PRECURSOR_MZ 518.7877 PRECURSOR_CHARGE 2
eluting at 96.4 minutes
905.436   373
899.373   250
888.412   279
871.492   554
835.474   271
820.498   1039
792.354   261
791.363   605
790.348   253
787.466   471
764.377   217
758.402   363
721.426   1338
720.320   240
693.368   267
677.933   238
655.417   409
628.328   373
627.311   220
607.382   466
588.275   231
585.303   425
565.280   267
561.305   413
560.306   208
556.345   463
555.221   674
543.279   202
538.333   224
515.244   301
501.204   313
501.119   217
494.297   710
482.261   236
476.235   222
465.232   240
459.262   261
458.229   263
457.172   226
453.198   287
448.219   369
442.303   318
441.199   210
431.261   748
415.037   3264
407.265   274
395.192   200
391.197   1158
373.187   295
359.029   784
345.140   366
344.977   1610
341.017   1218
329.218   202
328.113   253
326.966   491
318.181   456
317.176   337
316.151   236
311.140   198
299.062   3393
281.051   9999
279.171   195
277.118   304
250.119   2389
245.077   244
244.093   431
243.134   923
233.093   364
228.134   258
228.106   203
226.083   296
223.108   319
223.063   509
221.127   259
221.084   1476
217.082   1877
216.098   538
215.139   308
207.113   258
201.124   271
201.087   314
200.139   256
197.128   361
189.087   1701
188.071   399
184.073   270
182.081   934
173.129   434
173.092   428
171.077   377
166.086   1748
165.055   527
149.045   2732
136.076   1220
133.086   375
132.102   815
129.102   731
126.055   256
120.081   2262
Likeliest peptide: SEVNLSKLF (very high, 99%)
Formula: C47H77N11O15 | Theoretical neutral mass: 1035.5601 Da | Mass error: +0.8 ppm | Intensity explained: 19% | Protein's organism: Homo sapiens | Measured neutral mass: 1035.561 Da | Order not fixed by the main ion series: S1-E2
Peak identities:
166.086 y1+
279.171 y2+
407.265 y3+
494.297 y4+
607.382 y5+
721.426 y6+
820.498 y7+
217.082 b2+
316.151 b3+
543.279 b5+
758.402 b7+
871.492 b8+
189.087 a2+
120.081 imm F

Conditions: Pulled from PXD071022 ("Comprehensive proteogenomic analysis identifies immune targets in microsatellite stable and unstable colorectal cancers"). Species: Homo sapiens. Experimental condition: material: primary tumor tissue (sigmoid colon); clinical group: colon adenocarcinoma; extract: HLA class I peptides (W6/32 immunoprecipitation). The peptides under study were measured in the absence of a protease digestion step. The experiment used Orbitrap Ascend as its mass spectrometer.